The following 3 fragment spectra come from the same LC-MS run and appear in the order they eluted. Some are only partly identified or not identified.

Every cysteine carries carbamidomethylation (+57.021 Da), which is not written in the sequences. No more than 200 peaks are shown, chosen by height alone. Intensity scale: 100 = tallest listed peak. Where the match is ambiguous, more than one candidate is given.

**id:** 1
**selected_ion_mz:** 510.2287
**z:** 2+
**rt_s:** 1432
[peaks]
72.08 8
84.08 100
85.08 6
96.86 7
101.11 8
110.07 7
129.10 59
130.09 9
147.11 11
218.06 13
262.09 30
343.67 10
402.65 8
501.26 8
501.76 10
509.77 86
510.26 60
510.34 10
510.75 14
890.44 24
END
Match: M(ox)NYLYDGK
Probability: 70%
Close rivals: another sequence or form - 30%
Fragment ions: 84.08 Imm-K-17; 85.08 Imm-K-17 M+1; 101.11 Imm-K; 129.10 y(1)-18; 130.09 y(1)-17; 147.11 y(1); 262.09 b(2)

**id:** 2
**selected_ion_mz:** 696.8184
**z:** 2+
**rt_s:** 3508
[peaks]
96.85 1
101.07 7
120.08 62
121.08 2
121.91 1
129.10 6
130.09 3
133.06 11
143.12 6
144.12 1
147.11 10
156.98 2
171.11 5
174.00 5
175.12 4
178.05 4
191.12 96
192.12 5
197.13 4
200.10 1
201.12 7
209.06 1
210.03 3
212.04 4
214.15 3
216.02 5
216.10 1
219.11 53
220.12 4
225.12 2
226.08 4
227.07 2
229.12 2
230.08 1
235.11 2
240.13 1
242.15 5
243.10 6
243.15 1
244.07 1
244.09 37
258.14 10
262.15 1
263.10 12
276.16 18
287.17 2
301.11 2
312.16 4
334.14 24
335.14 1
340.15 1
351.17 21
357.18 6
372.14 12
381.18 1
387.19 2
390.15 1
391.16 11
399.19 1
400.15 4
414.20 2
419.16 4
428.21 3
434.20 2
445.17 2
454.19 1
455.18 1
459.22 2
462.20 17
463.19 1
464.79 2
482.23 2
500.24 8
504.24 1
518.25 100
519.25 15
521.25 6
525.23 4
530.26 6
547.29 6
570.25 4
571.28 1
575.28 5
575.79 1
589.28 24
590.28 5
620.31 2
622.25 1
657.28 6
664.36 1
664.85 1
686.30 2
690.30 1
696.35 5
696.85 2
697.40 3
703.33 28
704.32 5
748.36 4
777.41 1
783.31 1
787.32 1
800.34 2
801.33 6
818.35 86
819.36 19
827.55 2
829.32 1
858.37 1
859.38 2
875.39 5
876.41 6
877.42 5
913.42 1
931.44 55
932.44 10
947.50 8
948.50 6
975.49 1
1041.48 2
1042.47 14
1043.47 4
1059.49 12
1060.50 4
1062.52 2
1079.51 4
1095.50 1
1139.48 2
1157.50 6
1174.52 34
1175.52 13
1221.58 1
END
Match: unknown

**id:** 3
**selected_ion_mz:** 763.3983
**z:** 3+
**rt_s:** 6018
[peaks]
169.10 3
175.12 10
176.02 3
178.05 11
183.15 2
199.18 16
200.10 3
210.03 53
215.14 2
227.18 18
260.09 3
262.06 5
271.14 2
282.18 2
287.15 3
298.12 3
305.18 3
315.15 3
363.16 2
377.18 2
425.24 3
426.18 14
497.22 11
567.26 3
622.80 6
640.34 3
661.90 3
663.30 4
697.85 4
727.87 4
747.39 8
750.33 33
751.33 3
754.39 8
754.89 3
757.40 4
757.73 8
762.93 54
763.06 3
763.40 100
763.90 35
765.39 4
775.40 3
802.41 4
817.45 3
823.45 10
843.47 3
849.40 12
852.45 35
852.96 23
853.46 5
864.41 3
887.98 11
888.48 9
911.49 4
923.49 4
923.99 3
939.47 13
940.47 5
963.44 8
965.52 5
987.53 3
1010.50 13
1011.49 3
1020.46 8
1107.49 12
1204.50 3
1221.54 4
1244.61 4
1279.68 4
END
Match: not identified

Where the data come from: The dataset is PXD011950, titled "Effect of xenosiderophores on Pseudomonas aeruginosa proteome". Species: Pseudomonas aeruginosa PAO1. Sample conditions: strain: PAO1; material: cell lysate; medium: iron-starvation medium. The protease used was trypsin. The instrument used was Q Exactive.